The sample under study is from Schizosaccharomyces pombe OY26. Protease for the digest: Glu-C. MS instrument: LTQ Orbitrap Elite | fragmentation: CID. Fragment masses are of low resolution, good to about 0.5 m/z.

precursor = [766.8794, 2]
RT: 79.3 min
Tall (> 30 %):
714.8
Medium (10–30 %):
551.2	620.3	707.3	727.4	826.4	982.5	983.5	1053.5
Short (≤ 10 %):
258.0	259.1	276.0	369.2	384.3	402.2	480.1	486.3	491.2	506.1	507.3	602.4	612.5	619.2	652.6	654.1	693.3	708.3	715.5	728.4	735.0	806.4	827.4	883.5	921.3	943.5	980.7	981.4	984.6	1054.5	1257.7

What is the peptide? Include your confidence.
VIRGWDVGVAGM(ox)QE
P(correct): 0.99

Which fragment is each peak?
m/z 276.0: y2
m/z 480.1: y4
m/z 551.2: y5
m/z 707.3: y7
m/z 806.4: y8
m/z 921.3: y9
m/z 369.2: b3
m/z 727.4: b6
m/z 826.4: b7
m/z 883.5: b8
m/z 982.5: b9
m/z 1053.5: b10
m/z 1257.7: b12
m/z 693.3: b13(2+)
m/z 258.0: y2-18
m/z 620.3: b12-18(2+)
m/z 708.3: y7 iso1
m/z 728.4: b6 iso1
m/z 827.4: b7 iso1
m/z 983.5: b9 iso1
m/z 1054.5: b10 iso1

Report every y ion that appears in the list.
y2, y4, y5, y7, y8 and y9.

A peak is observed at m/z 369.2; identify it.
The signal at m/z 369.2 is annotated b3: the first 3 residues (VIR), charge 1+.

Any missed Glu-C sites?
No site was missed.